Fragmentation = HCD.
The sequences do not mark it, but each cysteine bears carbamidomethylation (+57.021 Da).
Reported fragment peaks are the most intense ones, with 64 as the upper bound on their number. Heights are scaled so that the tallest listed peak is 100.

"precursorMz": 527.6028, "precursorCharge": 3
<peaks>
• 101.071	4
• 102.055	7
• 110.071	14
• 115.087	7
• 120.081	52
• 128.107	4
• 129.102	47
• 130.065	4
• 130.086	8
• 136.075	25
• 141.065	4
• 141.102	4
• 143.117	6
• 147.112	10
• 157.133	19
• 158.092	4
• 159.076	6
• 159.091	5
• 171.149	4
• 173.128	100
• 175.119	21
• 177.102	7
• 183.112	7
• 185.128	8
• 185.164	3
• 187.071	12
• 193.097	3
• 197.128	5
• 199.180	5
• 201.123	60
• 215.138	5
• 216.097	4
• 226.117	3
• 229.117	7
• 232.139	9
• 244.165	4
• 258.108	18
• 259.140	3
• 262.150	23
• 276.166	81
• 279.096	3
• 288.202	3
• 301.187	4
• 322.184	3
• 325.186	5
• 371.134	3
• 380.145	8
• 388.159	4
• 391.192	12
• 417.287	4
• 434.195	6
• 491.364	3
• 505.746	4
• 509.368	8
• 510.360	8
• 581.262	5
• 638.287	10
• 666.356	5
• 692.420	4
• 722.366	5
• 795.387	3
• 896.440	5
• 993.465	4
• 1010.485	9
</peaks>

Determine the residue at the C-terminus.
The residue is arginine (R).

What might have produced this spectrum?
SLADAINTEFKN[+0.9840]TR
Confidence in the match: firm

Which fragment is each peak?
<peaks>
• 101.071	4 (unknown)
• 102.055	7 (imm E)
• 110.071	14 (unknown)
• 115.087	7 (unknown)
• 120.081	52 (imm F)
• 128.107	4 (unknown)
• 129.102	47 (unknown)
• 130.065	4 (unknown)
• 130.086	8 (unknown)
• 136.075	25 (unknown)
• 141.065	4 (unknown)
• 141.102	4 (unknown)
• 143.117	6 (unknown)
• 147.112	10 (unknown)
• 157.133	19 (int. LA-CO)
• 158.092	4 (y1-NH3)
• 159.076	6 (int. AD-CO)
• 159.091	5 (unknown)
• 171.149	4 (unknown)
• 173.128	100 (a2)
• 175.119	21 (y1)
• 177.102	7 (unknown)
• 183.112	7 (b2-H2O)
• 185.128	8 (int. LA)
• 185.164	3 (unknown)
• 187.071	12 (int. AD)
• 193.097	3 (unknown)
• 197.128	5 (unknown)
• 199.180	5 (unknown)
• 201.123	60 (b2)
• 215.138	5 (unknown)
• 216.097	4 (int. NT)
• 226.117	3 (unknown)
• 229.117	7 (unknown)
• 232.139	9 (unknown)
• 244.165	4 (a3)
• 258.108	18 (int. ADA)
• 259.140	3 (y2-NH3)
• 262.150	23 (unknown)
• 276.166	81 (y2)
• 279.096	3 (unknown)
• 288.202	3 (unknown)
• 301.187	4 (unknown)
• 322.184	3 (unknown)
• 325.186	5 (unknown)
• 371.134	3 (unknown)
• 380.145	8 (unknown)
• 388.159	4 (unknown)
• 391.192	12 (y3)
• 417.287	4 (unknown)
• 434.195	6 (unknown)
• 491.364	3 (unknown)
• 505.746	4 (y8 2+)
• 509.368	8 (unknown)
• 510.360	8 (unknown)
• 581.262	5 (unknown)
• 638.287	10 (unknown)
• 666.356	5 (y5)
• 692.420	4 (unknown)
• 722.366	5 (unknown)
• 795.387	3 (unknown)
• 896.440	5 (y7)
• 993.465	4 (y8-NH3)
• 1010.485	9 (y8)
</peaks>

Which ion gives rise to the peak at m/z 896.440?
You are looking at y7 at m/z 896.440, which corresponds to the last 7 residues (TEFKNTR), charge 1+.

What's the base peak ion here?
m/z 173.128 is due to a2, that is, the first 2 residues (SL), charge 1+, minus CO.